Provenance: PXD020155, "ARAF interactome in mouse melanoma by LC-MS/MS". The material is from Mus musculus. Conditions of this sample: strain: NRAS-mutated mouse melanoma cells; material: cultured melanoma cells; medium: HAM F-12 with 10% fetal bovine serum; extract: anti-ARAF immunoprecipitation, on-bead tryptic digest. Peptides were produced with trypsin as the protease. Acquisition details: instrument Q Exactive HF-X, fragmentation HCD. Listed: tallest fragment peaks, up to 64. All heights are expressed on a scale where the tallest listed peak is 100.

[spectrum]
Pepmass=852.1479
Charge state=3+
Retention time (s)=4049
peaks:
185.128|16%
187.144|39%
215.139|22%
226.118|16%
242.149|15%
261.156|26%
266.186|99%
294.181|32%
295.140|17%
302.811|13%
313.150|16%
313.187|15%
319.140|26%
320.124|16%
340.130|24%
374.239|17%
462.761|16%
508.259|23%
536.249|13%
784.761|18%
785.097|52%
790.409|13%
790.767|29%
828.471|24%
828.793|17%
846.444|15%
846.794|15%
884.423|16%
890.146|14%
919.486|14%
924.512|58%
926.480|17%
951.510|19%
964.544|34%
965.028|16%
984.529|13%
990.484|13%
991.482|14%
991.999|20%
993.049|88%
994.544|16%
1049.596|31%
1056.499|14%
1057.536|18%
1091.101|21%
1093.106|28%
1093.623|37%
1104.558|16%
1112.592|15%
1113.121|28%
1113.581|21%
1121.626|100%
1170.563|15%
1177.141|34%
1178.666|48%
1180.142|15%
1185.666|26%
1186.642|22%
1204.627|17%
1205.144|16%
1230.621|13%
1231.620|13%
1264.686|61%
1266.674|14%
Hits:
#1 ALQGSLGGVEKELTLRSQALELNK | fairly high
PTMs: none; Elemental formula: C110H192N32O37; Theoretical neutral mass: 2553.4126 Da; Mass error: +3.6 ppm; Explained intensity: 36%; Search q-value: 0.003; Organism: Mus musculus; Neutral mass: 2553.422 Da; Stretches of unproven order: G8-E21, N23-K24
Peak labels:
m/z 1121.626: y21++
m/z 993.049: y18++
m/z 1264.686: b13-H2O
m/z 964.544: y17++
m/z 1177.141: y22-NH3++
m/z 1049.596: y19++
m/z 790.767: y22+++
m/z 1093.106: y20++
m/z 1113.121: y21-NH3++
m/z 1185.666: y22++
m/z 261.156: y2
m/z 828.471: y23+++
m/z 1091.101: b21++
m/z 374.239: y3
m/z 185.128: b2
m/z 313.187: b3
m/z 984.529: y18-NH3++